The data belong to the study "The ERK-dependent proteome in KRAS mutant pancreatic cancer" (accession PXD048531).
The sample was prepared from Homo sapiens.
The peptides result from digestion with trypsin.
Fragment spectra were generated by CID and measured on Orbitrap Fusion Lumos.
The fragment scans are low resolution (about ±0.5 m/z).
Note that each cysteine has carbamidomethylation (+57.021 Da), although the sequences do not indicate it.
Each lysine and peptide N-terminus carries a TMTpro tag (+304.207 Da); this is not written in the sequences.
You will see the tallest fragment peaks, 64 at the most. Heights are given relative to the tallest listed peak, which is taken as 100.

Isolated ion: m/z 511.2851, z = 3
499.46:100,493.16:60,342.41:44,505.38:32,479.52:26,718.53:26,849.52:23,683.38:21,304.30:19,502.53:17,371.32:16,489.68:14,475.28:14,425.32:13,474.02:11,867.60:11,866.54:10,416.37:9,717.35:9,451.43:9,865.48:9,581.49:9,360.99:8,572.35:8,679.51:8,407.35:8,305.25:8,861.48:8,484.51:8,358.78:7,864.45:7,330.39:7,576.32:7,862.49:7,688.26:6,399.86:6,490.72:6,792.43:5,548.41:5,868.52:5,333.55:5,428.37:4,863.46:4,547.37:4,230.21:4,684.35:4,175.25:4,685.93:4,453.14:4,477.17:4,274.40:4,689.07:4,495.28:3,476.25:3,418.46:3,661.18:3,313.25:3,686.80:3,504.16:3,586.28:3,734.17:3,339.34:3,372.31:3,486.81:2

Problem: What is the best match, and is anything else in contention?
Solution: {"ALSTGDPSQPVR": "confident"}

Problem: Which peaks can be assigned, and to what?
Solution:
175.25,y1
342.41,y6(2+)
371.32,y3
372.31,y3 M+1
399.86,y7(2+)
416.37,b6-H2O(2+)
425.32,b6(2+)
428.37,y8(2+)
474.02,b7(2+)
499.46,y4
505.38,precursor-H2O(3+)
548.41,a3
572.35,b9-H2O(2+)
576.32,b3
581.49,b9(2+)
586.28,y5
679.51,b11(2+)
683.38,y6
684.35,y6 M+1
849.52,b6